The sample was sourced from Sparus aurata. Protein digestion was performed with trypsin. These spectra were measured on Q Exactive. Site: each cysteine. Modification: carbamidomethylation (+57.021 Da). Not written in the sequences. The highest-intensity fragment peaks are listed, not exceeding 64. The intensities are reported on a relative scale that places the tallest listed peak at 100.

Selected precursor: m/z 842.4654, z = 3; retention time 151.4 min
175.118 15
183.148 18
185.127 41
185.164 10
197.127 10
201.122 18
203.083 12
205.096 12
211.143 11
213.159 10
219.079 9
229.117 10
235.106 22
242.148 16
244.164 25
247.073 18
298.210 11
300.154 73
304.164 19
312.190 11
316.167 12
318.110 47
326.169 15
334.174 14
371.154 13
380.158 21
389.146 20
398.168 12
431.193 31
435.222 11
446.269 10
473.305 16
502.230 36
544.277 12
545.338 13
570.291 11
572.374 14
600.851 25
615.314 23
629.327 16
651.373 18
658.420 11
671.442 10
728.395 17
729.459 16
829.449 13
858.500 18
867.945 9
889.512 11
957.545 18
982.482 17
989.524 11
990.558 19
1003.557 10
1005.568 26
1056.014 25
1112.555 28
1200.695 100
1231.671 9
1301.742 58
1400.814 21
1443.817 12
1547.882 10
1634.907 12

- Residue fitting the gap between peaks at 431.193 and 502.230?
  Difference 71.037, in line with alanine (A) (residue mass 71.037).

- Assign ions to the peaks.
  y11	1200.695
b3	300.154
y12	1301.742
int. DMA	318.110
b2	185.127
b5	502.230
b4	431.193
y11++	600.851
y2	244.164
b6	615.314
int. SF	235.106
y13	1400.814
int. YSF-H2O	380.158
y9	990.558
y12++	651.373
int. DM	247.073
int. VT	201.122
int. PL-CO	183.148
b7	728.395
y4	473.305
int. PLTSMV	629.327
int. SFV	334.174
y5	572.374
int. MA	203.083
int. YSF	398.168
int. MAL	316.167
y15	1634.907
int. SFVT	435.222
int. PL	211.143
int. ALL	298.210
y8	889.512
int. TPL	312.190
y14	1547.882
int. LD	229.117
y6	671.442
int. SM	219.079

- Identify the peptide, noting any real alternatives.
    ALDMALLYSFVTPLTSMVVTKPK (99%)

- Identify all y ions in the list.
  y2, y4, y5, y6, y8, y9, y11, y12, y13, y14 and y15.